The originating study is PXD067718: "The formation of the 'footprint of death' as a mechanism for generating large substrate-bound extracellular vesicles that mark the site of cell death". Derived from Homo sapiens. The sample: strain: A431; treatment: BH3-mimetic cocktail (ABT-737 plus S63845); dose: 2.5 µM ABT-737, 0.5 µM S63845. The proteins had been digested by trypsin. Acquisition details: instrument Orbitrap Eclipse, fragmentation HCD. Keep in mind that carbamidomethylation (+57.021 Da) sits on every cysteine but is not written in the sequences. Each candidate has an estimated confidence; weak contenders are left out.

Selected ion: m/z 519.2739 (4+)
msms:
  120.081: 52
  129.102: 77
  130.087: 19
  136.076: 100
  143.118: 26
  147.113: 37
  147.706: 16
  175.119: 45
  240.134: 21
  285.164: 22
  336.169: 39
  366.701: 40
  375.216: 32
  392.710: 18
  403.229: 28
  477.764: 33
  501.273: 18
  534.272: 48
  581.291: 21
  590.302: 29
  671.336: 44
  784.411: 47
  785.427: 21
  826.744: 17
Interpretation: KDKELYTQNGILHMLDR, probability 90%
Elemental formula: C90H148N26O28S
Precursor error: -0.6 ppm
Intensity explained: 53%
Bond coverage: 7 of 16
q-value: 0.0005
Taxon: Homo sapiens
Annotation:
136.076 imm(Y)
175.119 y1
336.169 y5++
392.710 y6++
403.229 y3
477.764 y8++
501.273 b4
534.272 y4
590.302 y10-NH3++
671.336 y5
784.411 y6